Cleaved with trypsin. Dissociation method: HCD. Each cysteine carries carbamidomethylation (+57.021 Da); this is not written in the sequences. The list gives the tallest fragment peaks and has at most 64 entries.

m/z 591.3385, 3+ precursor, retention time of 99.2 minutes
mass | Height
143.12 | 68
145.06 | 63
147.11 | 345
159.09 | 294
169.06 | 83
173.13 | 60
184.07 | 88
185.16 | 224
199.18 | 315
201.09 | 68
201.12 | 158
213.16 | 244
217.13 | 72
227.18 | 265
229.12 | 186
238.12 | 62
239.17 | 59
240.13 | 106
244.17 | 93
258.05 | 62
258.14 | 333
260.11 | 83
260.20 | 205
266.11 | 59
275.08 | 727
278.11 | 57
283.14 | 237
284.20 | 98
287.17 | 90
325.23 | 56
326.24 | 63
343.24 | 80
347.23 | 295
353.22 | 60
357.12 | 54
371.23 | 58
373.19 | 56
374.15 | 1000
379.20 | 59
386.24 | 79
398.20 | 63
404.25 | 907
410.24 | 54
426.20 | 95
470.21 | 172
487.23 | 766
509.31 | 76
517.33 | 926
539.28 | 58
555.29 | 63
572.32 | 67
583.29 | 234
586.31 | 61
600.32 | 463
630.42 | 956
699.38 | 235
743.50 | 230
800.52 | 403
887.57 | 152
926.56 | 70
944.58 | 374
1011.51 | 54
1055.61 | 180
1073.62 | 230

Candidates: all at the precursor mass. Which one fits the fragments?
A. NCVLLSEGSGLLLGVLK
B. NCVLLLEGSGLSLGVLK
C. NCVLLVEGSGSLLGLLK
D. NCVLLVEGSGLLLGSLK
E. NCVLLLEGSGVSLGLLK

Choice D (NCVLLVEGSGLLLGSLK).

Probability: 0.99
What each peak is: 374.15 b3+, 630.42 y6+, 517.33 y5+, 404.25 y4+, 487.23 b4+, 275.08 b2+, 600.32 b5+, 800.52 y8+, 944.58 y10+, 147.11 y1+, 258.14 SGL internal, 199.18 LL-CO internal, 347.23 y3+, 227.18 LL internal, 213.16 VL internal, 699.38 b6+, 583.29 b5-NH3+, 743.50 y7+, 1073.62 y11+, 185.16 VL-CO internal, 260.20 y2+, 229.12 VE internal, 1055.61 y11-H2O+, 470.21 b4-NH3+, 201.12 SL internal, 887.57 y9+, 240.13 SGL-H2O internal, 284.20 GLL internal, 260.11 CV internal, 386.24 y4-H2O+, 926.56 y10-H2O+, 145.06 GS internal, 326.24 VLL internal, 258.05 b2-NH3+, 173.13 SL-CO internal, 371.23 SGLL internal, 357.12 b3-NH3+